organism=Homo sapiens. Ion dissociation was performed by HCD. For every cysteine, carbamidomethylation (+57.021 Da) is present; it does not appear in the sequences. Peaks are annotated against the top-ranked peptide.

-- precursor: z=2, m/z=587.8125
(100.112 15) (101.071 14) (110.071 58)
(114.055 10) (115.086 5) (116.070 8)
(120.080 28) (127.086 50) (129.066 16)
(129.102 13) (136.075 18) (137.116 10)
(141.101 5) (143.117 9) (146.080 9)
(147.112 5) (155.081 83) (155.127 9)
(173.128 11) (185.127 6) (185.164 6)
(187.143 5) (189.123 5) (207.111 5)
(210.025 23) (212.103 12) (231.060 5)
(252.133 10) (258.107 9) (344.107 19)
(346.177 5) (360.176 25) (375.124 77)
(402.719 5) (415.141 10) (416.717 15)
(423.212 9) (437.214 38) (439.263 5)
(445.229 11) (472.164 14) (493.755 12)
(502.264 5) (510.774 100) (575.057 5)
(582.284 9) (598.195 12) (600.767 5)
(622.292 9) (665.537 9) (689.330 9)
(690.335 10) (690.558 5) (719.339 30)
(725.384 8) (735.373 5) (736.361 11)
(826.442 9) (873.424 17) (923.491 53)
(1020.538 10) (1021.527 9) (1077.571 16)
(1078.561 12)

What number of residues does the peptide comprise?
The peptide has 12 residues.

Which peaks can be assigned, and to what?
[(110.071, "immonium H"), (127.086, "a2"), (155.081, "b2"), (189.123, "y2"), (252.133, "b3"), (437.214, "b9++"), (439.263, "y4"), (493.755, "b10++"), (502.264, "y10-NH3++"), (510.774, "y10++"), (582.284, "int. PPTTAN"), (622.292, "int. PTTANH"), (719.339, "b8-NH3"), (725.384, "y7"), (736.361, "b8"), (826.442, "y8"), (873.424, "b9"), (923.491, "y9"), (1020.538, "y10"), (1077.571, "y11")]

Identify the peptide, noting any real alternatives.
1) PGPPTTANHLGL [0.99]

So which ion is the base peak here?
mz=510.774; ion=y10++; description=the last 10 residues (PPTTANHLGL), charge 2+

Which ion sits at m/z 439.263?
Ion y4 is the peak at m/z 439.263: the last 4 residues (HLGL), charge 1+.

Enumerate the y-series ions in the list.
y2, y4, y7, y8, y9, y10 and y11.

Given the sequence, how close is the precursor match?
m/z calculated: 587.8144. Resulting error: -3.2 ppm.